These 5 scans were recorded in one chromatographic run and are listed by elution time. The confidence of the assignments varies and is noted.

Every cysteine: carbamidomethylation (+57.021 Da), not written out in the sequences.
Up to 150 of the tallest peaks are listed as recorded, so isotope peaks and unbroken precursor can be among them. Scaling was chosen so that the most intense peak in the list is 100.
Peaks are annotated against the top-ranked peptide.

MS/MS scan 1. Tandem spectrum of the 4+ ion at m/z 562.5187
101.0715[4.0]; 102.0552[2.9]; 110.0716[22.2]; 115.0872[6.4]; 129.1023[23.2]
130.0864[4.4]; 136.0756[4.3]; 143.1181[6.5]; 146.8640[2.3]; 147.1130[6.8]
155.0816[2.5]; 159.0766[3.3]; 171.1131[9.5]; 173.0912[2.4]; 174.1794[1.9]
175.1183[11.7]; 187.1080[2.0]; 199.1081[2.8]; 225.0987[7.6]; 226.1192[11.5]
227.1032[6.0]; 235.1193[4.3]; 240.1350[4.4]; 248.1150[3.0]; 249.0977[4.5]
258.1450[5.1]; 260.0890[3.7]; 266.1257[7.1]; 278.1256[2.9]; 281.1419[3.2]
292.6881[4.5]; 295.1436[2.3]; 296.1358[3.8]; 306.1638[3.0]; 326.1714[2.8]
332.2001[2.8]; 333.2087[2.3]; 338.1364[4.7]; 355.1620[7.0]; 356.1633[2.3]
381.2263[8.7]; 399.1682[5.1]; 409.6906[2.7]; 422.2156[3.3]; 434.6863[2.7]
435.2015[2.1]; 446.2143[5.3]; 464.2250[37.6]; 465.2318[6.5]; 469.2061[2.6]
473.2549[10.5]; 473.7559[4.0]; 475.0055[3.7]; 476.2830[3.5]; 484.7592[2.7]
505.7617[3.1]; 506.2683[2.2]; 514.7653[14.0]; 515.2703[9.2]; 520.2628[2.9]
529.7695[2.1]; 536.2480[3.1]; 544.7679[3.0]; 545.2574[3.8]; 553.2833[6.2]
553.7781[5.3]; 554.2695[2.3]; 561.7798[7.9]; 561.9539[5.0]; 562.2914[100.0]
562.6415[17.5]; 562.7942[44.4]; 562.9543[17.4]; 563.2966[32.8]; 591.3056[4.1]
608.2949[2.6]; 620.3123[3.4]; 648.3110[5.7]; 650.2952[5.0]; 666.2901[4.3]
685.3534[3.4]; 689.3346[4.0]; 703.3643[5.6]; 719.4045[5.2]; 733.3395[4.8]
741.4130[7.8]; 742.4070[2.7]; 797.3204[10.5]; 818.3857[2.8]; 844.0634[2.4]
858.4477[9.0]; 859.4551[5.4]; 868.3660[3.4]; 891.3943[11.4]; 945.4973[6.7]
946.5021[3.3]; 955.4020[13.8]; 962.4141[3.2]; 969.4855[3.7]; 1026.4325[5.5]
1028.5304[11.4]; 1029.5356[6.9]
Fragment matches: no assignments
Interpretation: none found
Part of the spectrum fits: VASAM(ox)NTEMR (2+), giving 171.1131 is b2, 175.1183 is y1, 258.1450 is b3, 435.2015 is y3, 536.2480 is y4, 650.2952 is y5, 868.3660 is y7, 955.4020 is y8, 1026.4325 is y9

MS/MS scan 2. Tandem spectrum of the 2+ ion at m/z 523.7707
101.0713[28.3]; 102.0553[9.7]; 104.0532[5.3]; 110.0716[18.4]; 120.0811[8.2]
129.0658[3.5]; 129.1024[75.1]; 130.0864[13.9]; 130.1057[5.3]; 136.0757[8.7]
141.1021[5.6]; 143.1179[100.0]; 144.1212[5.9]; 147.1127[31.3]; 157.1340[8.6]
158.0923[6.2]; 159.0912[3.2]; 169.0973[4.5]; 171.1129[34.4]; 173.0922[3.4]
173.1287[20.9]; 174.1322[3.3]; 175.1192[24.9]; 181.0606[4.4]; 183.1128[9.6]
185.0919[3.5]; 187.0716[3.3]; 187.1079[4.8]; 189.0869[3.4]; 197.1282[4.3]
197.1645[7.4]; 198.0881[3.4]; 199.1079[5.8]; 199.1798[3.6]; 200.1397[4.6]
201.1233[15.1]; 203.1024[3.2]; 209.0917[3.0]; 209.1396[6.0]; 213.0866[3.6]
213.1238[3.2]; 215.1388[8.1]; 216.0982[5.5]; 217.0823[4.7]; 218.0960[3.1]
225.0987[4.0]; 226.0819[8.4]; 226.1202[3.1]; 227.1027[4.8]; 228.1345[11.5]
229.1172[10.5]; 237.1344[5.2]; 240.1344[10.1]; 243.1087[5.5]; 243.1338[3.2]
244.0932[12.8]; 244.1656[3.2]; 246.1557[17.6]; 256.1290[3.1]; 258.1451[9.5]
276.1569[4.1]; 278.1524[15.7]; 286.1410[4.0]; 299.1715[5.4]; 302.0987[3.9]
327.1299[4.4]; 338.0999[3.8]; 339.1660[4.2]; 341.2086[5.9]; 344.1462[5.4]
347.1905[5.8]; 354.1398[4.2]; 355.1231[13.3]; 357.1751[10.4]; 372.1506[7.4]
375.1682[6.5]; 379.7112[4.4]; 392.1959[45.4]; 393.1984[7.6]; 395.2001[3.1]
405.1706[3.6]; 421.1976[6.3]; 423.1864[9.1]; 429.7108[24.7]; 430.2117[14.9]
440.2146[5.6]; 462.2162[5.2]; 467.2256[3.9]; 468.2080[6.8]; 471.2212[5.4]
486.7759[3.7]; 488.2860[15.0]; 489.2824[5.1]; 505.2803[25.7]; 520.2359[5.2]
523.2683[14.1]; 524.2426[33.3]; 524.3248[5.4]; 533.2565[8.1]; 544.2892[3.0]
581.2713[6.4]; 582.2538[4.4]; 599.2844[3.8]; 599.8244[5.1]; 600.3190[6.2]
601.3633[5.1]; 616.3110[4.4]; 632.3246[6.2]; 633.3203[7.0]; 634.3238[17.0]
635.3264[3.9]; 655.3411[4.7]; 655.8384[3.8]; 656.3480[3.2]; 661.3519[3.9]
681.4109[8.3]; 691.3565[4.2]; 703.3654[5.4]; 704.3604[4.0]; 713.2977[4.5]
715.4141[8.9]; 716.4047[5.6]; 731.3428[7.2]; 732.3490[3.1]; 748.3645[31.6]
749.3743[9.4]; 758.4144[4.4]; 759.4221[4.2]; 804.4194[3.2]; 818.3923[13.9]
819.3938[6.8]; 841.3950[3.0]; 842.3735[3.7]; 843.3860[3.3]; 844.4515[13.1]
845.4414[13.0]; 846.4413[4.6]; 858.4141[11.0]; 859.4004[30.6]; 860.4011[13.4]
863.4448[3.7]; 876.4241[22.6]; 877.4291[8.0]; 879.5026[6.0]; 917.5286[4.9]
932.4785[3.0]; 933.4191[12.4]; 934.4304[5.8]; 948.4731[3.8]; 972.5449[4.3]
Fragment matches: 147.1127 is y1, 278.1524 is y2, 392.1959 is y3, 505.2803 is y4, 634.3238 is y5, 748.3645 is y6, 876.4241 is y7, 171.1129 is b2, 299.1715 is b3, 655.3411 is b6, 129.1024 is y1-18, 130.0864 is y1-17, 375.1682 is y3-17, 616.3110 is y5-18, 731.3428 is y6-17, 858.4141 is y7-18, 859.4004 is y7-17, 429.7108 is y7-18(2+), 395.2001 is b4-18, 143.1179 is a2, 339.1660 is int NEI-18, 354.1398 is int QNE-18, 357.1751 is int NEI, 372.1506 is int QNE, 471.2212 is int VQNE, 101.0713 is imm. Q, 102.0553 is imm. E, 104.0532 is imm. M, 130.1057 is y1-18 isotope, 144.1212 is a2 isotope, 393.1984 is y3 isotope, 430.2117 is y7-18(2+) isotope, 635.3264 is y5 isotope, 656.3480 is b6 isotope, 732.3490 is y6-17 isotope, 749.3743 is y6 isotope, 860.4011 is y7-17 isotope, 877.4291 is y7 isotope
Interpretation: AVQNEINMK
Estimated confidence: near certain

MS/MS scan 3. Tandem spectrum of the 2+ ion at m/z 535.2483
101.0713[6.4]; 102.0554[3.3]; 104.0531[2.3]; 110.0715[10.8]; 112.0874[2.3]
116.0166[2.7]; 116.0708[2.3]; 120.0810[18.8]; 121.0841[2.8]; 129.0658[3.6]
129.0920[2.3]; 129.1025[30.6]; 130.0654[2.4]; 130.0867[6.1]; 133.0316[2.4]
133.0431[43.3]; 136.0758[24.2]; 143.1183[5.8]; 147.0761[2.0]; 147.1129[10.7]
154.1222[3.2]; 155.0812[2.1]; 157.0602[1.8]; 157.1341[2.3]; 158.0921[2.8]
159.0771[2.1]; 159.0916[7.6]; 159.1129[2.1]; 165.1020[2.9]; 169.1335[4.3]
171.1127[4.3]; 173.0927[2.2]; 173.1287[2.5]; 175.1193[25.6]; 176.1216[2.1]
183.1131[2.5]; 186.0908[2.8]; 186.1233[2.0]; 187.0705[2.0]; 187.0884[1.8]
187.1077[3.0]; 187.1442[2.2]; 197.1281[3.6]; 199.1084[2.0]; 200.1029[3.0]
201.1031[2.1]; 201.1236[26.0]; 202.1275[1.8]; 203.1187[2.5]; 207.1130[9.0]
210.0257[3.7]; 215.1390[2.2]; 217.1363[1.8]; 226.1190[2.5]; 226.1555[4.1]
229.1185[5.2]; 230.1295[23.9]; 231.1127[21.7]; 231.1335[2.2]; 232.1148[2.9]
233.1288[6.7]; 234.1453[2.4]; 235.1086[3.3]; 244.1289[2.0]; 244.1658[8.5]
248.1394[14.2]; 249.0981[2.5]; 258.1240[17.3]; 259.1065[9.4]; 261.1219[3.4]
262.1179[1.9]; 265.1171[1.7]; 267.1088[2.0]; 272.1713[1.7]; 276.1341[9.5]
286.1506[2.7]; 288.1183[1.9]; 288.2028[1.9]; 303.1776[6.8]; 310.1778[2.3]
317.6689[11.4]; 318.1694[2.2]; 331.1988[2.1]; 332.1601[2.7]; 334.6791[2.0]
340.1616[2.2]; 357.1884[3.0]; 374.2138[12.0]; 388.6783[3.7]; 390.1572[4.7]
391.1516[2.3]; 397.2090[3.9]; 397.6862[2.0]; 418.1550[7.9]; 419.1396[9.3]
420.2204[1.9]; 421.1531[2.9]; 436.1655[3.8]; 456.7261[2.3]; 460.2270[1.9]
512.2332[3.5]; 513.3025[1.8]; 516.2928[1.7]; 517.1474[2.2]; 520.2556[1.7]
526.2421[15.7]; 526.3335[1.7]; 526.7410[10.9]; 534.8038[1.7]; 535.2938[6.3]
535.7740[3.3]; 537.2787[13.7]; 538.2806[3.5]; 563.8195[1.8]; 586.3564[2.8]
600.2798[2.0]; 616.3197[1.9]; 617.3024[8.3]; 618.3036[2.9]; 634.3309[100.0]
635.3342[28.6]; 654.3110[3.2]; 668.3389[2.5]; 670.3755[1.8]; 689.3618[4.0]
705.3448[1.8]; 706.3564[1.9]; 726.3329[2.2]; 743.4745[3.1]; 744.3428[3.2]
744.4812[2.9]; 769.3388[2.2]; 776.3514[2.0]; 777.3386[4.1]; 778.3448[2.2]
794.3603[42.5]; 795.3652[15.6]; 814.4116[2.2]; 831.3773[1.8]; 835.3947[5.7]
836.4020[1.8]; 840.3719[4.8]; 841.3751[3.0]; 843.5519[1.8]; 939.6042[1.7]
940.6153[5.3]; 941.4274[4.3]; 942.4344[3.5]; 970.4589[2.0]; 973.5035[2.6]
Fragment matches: no assignments
Interpretation: unidentified

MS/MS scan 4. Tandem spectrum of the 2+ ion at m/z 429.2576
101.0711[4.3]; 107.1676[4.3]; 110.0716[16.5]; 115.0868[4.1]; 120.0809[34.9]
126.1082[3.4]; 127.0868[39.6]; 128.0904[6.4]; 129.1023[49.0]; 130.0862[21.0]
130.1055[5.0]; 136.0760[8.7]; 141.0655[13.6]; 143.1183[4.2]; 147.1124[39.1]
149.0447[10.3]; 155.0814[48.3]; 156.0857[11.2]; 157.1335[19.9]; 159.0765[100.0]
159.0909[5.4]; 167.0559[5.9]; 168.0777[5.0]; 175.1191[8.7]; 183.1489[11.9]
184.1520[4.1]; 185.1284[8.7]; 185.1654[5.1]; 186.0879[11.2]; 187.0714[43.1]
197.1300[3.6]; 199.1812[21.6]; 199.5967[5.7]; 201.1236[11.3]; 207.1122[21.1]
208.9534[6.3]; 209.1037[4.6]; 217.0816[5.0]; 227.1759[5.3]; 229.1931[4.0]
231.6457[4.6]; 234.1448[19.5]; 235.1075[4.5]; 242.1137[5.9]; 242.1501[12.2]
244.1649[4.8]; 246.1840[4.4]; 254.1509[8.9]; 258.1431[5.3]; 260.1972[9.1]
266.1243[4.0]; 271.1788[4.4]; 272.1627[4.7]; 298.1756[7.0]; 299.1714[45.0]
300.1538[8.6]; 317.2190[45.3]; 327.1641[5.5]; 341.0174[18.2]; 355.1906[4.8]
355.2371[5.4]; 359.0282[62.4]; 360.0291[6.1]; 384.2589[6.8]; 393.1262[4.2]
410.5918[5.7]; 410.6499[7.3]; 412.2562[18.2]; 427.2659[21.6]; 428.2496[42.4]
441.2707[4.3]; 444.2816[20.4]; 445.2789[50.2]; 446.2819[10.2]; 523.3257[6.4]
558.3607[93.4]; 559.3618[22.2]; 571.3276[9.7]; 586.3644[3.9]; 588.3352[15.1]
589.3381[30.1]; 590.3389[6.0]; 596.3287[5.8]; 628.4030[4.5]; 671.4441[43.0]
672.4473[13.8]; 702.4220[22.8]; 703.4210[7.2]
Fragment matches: 147.1124 is y1, 260.1972 is y2, 317.2190 is y3, 445.2789 is y4, 558.3607 is y5, 671.4441 is y6, 187.0714 is b2, 300.1538 is b3, 129.1023 is y1-18, 130.0862 is y1-17, 427.2659 is y4-18, 159.0765 is a2, 272.1627 is a3, 299.1714 is int IQG, 412.2562 is int IIQG, 101.0711 is imm. Q, 130.1055 is y1-18 isotope, 446.2819 is y4 isotope, 559.3618 is y5 isotope, 672.4473 is y6 isotope
Interpretation: DAIIQGLK
Estimated confidence: very likely

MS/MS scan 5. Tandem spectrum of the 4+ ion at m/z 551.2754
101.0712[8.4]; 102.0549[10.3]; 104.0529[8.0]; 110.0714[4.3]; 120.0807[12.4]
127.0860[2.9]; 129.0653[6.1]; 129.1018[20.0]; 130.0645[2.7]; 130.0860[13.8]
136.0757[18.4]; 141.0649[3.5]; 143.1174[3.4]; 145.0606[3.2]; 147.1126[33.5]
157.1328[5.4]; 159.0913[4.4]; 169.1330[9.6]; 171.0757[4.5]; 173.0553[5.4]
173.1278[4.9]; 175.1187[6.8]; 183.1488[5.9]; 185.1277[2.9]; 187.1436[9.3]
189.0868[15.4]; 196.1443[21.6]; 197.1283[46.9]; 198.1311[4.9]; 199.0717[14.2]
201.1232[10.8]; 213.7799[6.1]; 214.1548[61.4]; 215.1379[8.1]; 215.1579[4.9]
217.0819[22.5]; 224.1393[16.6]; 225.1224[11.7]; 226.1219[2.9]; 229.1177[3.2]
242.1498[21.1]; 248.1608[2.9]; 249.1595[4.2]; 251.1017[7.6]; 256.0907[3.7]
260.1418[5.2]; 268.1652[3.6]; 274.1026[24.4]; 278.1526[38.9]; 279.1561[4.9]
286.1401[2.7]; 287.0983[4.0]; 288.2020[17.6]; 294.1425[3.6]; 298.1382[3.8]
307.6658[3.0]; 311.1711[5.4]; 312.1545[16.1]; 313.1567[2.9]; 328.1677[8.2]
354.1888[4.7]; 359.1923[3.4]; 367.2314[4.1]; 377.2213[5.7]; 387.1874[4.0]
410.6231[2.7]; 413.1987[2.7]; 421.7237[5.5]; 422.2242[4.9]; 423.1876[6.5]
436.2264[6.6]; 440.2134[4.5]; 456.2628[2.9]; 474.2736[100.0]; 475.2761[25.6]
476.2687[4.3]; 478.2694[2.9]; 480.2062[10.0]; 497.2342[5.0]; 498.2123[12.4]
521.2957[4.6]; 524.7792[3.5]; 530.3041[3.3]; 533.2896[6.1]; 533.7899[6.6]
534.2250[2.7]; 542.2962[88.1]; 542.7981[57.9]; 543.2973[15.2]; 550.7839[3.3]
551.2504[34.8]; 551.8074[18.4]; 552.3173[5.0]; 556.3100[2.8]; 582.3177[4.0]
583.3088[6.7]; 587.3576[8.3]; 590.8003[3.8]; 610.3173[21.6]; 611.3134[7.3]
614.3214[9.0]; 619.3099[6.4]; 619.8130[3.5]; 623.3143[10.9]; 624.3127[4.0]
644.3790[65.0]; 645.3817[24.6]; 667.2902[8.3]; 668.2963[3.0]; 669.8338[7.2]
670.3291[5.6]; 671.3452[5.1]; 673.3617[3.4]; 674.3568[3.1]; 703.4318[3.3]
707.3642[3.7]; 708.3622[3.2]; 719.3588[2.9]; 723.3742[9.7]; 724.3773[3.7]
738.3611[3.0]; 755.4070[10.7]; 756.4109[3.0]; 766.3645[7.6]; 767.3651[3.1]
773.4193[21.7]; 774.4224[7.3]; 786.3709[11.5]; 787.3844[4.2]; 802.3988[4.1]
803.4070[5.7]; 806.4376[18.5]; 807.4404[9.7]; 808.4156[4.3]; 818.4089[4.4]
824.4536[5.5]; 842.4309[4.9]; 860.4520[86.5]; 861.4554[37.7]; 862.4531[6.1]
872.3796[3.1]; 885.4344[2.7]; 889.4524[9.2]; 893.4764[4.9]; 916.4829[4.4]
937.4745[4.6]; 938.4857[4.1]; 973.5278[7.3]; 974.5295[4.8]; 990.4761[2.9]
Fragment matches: no assignments
Interpretation: unidentified
Part of the spectrum fits: QLSEGLPVMK (2+), giving 147.1126 is y1, 242.1498 is b2, 278.1526 is y2, 377.2213 is y3, 474.2736 is y4, 587.3576 is y5, 644.3790 is y6, 773.4193 is y7, 824.4536 is b8, 860.4520 is y8

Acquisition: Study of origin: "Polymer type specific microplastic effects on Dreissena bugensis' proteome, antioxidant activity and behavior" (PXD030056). The sample was obtained from Dreissena rostriformis bugensis. Experimental condition: material: digestive gland. Proteins were subjected to digestion with trypsin. MS used: Q Exactive HF-X.